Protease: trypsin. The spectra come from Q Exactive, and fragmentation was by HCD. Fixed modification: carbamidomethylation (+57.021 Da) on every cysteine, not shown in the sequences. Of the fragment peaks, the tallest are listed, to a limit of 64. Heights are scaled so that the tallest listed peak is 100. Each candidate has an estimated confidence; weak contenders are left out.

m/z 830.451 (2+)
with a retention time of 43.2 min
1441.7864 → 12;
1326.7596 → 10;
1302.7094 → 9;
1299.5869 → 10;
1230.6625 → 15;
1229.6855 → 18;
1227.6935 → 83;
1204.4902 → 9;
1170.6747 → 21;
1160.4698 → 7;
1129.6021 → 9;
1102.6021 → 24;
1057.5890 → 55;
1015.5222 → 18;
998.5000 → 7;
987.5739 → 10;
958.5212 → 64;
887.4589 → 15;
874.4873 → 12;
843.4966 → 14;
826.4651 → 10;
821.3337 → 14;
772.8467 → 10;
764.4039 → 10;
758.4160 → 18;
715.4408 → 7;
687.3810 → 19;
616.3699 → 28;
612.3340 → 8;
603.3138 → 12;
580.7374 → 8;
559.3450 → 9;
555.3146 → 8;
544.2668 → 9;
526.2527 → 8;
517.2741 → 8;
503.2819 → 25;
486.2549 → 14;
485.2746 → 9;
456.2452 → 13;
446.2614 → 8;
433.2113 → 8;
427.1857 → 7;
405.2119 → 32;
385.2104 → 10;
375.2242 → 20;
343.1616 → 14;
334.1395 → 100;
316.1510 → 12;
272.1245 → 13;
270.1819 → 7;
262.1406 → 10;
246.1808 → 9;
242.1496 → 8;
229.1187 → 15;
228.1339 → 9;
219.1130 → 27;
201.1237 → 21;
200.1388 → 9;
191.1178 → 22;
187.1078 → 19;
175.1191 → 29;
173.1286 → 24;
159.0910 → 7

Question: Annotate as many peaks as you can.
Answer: 262.14: y2+ +DK, 375.22: y3+ +L, 503.28: y4+ +Q, 616.37: y5+ +I, 715.44: y6+ +V, 843.50: y7+ +Q, 958.52: y8+ +D, 1057.59: y9+ +V, 1170.67: y10+ +L, 1227.69: y11+ +G, 1326.76: y12+ +V, 1441.79: y13+ +D, 219.11: b2+ +FA, 334.14: b3+ +D, 433.21: b4+ +V, 603.31: b6+ +GL, 485.27: y4-H2O+, 486.25: y4-NH3+, 826.47: y7-NH3+, 191.12: a2+, 405.21: a4+, 200.14: int. QV-CO, 201.12: int. LD-CO, 228.13: int. QV, 229.12: int. LD, 242.15: int. IQ, 270.18: int. VGL, 272.12: int. DVG, 343.16: int. VDQ, 385.21: int. DVGL, 456.25: int. LVDQ

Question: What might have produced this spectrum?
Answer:
1. FADVGLVDQVIQLDK [secure, 99%]

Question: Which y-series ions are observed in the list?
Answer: y2, y3, y4, y5, y6, y7, y8, y9, y10, y11, y12 and y13.

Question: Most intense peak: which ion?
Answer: The peak at m/z 334.1395 belongs to b3+, i.e. the first 3 residues (FAD), charge 1+.

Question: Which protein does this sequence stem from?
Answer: serine--tRNA ligase (LOC104233086, A0A1U7WXP3, Nicotiana sylvestris), residues 26 to 40; number of other genes with the same peptide: 1.